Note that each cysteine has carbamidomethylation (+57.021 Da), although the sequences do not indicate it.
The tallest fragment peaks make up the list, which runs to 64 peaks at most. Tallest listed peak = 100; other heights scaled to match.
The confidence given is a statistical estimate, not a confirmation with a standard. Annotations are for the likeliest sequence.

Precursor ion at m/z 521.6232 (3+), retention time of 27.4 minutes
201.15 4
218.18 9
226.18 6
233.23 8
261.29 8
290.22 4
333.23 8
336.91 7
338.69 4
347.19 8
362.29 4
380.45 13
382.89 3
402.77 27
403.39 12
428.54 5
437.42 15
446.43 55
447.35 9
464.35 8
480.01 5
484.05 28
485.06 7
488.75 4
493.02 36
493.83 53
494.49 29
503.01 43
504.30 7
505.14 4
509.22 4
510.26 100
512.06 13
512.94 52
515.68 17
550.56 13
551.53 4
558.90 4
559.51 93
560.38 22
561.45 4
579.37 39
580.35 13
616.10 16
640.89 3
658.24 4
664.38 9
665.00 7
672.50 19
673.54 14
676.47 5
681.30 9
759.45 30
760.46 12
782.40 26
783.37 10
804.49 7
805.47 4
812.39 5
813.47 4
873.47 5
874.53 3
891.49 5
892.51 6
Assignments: y2 = 218.18; y3 = 333.23; y6 = 672.50; y7 = 759.45; y7 2+ = 380.45; y9 2+ = 493.02; b4 = 464.35; b5 = 579.37; b6 = 676.47; b7 = 804.49; b7 2+ = 402.77; b8 = 891.49; b9 2+ = 503.01; b11 2+ = 616.10; y2-NH3 = 201.15; b3-H2O = 347.19; b8-H2O = 873.47; b8-H2O 2+ = 437.42; b9-H2O 2+ = 493.83; b12-H2O 2+ = 664.38; y4 or b8 2+ = 446.43; y9-H2O 2+ or y13 3+ = 484.05; y10 2+ or b10-H2O 2+ = 550.56; y5 or b10 2+ = 559.51; prec-H2O 3+ = 515.68; b5 isotope = 580.35; y7 isotope = 760.46; b7 isotope = 805.47; b8-H2O isotope = 874.53
ID: NHLVDPQSIIIDAK
Est. probability: 0.99
Mods: none | Formula: C69H115N19O22 | Mass error: +0.9 ppm | Backbone bonds with an ion: 8 of 13 | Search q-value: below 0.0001 | Neutral mass: 1561.848 Da | Residues the ladder does not order: N1-V4, A13-K14

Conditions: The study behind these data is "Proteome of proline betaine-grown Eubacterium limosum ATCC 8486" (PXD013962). The biological source of the sample is Eubacterium limosum. Experimental condition: strain: ATCC 8486; material: cells; medium: defined medium with 50 mM proline betaine; treatment: growth substrate proline betaine. Proteolysis: trypsin. The instrument in this experiment was Orbitrap Fusion. The fragment scans are low resolution (about ±0.5 m/z).